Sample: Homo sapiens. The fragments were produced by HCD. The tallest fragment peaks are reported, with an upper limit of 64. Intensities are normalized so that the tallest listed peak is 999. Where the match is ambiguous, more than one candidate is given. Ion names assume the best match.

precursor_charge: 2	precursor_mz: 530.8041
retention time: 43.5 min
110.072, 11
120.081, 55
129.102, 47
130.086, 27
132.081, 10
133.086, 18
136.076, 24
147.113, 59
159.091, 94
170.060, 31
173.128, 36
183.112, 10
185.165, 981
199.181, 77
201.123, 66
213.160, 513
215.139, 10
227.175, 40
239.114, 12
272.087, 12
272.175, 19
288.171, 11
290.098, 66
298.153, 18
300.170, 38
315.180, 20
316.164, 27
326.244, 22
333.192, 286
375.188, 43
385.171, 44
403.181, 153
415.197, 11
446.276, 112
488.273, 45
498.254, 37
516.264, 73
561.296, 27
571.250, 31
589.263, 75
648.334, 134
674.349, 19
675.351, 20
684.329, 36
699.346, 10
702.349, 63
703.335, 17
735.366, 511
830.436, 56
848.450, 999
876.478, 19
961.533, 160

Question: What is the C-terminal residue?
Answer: K = lysine.

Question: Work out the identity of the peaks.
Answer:
147.113 → y1 +K
333.192 → y2 +W
446.276 → y3 +L
648.334 → y5 +SD
735.366 → y6 +S
848.450 → y7 +L
961.533 → y8 +L
213.160 → b2 +VL
326.244 → b3 +L
129.102 → y1-H2O
130.086 → y1-NH3
315.180 → y2-H2O
316.164 → y2-NH3
830.436 → y7-H2O
185.165 → a2
173.128 → int. LS-CO
183.112 → int. LS-H2O
199.181 → int. LL-CO
201.123 → int. LS
227.175 → int. LL
272.087 → int. SSD-H2O
272.175 → int. LW-CO
290.098 → int. SSD
300.170 → int. LW
403.181 → int. LSSD
415.197 → int. DLW
159.091 → imm(W)

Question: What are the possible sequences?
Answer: {"VLLSSDLWK": "99%"}

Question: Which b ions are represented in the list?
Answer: b2 and b3.

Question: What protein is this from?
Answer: Calpain-13 (CAPN13, Q6MZZ7), residues 586 to 594.

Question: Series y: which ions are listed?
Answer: y1, y2, y3, y5, y6, y7 and y8.